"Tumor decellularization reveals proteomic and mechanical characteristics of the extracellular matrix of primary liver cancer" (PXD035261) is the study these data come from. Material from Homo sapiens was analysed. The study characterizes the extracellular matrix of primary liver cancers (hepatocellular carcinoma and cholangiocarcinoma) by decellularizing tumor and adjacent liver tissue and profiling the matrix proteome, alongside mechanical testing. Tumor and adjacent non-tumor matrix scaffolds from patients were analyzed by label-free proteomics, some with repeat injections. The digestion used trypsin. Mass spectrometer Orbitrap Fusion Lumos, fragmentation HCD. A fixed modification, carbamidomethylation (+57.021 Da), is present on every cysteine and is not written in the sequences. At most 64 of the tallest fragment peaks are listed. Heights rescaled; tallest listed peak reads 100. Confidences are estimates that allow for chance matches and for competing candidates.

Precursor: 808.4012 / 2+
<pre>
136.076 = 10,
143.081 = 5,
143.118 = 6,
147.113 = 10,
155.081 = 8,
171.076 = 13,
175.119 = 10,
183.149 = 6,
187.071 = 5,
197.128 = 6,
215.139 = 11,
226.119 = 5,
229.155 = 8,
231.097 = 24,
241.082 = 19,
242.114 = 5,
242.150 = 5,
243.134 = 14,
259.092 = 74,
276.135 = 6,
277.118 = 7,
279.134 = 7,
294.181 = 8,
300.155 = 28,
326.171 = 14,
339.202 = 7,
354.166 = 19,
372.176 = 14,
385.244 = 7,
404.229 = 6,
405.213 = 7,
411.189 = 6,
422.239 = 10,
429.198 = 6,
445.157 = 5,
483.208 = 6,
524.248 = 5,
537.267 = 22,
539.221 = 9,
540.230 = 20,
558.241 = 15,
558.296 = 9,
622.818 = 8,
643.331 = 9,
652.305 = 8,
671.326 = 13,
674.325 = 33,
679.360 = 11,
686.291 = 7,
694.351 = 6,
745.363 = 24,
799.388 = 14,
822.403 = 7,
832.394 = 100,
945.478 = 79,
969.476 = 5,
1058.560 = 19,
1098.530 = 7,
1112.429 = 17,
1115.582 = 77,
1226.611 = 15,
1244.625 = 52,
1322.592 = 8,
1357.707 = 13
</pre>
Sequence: EEIEGLISAHDQFK
Confidence: almost certain
Also possible: none
PTMs: none
Share of listed intensity explained: 78%
Backbone bonds with an ion: 12 of 13
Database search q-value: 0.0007
From protein: Alpha-actinin-4 (ACTN4, O43707)
Protein's organism: Homo sapiens
Precursor neutral mass: 1614.788 Da
Peptide ends: one end was not made by the enzyme
Order taken from the database: none
Assigned peaks: y1 = 147.113, internal EG = 187.071, internal EI-CO = 215.139, a2 = 231.097, b2-H2O = 241.082, internal EI = 243.134, b2 = 259.092, internal QF = 276.135, y2 = 294.181, internal IEG = 300.155, b3-H2O = 354.166, b3 = 372.176, internal LISA = 385.244, y3-H2O = 404.229, y3-NH3 = 405.213, y3 = 422.239, internal EIEG = 429.198, b4-H2O = 483.208, y4 = 537.267, b5-H2O = 540.230, b5 = 558.241, y10(2+) = 558.296, y11(2+) = 622.818, a6 = 643.331, b6 = 671.326, y5 = 674.325, y12(2+) = 679.360, y6 = 745.363, y7 = 832.394, y8 = 945.478, y9 = 1058.560, y10 = 1115.582, y11-H2O = 1226.611, y11 = 1244.625, y12 = 1357.707